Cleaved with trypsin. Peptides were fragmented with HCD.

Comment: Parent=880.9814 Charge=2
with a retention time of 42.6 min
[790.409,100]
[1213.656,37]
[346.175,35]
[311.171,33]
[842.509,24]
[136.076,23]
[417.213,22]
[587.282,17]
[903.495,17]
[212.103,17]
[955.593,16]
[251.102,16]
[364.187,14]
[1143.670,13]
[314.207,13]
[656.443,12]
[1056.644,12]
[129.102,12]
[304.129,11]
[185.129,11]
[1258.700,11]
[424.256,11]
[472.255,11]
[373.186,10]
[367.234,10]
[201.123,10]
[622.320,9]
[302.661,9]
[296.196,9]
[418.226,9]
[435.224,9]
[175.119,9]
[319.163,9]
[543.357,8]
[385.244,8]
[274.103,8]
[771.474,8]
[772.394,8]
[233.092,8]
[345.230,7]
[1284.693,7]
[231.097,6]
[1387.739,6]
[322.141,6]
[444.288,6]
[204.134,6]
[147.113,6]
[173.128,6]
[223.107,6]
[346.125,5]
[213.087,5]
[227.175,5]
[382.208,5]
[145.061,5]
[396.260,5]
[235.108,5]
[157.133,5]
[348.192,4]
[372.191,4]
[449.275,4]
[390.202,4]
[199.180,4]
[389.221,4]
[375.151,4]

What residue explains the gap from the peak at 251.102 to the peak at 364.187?
The observed gap, 113.085, agrees with the residue mass of leucine or isoleucine (L/I), 113.084.

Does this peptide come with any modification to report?
No modification to report.

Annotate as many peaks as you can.
790.409 [y(8)] | 1213.656 [y(12)] | 346.175 [b(3)-H2O] | 311.171 [int(PNV)] | 136.076 [Imm-Y] | 587.282 [int(PAGFVD)] | 903.495 [y(9)] | 212.103 [int(PN)] | 251.102 [b(2)] | 364.187 [b(3)] | 314.207 [int(SIL)] | 129.102 [y(1)-H2O] | 185.129 [int(LA)] | 424.256 [int(PNVI)] | 472.255 [int(PAGFV)] | 373.186 [int(PAGF)] | 201.123 [int(SI)] | 622.320 [y(6)] | 296.196 [int(SIL-H2O)] | 418.226 [y(4)] | 319.163 [y(3)] | 385.244 [int(SILA)] | 772.394 [y(8)-H2O] | 233.092 [b(2)-H2O] | 1284.693 [y(13)] | 204.134 [y(2)] | 147.113 [y(1)] | 173.128 [int(SI-CO)] | 223.107 [a(2)] | 227.175 [int(IL)] | 382.208 [int(APNV)] | 157.133 [int(LA-CO)] | 199.180 [int(IL-CO)]

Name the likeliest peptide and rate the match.
YSILAPNVIPAGFVDGK, probability 99%
Likely also present: SGETEDSTIADIVVGLR, charge 2, m/z 881.45; its peaks: 145.061 [b(2)] | 175.119 [y(1)] | 274.103 [b(3)] | 375.151 [b(4)] | 543.357 [y(5)] | 656.443 [y(6)] | 771.474 [y(7)] | 842.509 [y(8)] | 955.593 [y(9)] | 1056.644 [y(10)] | 1143.670 [y(11)] | 1258.700 [y(12)] | 1387.739 [y(13)]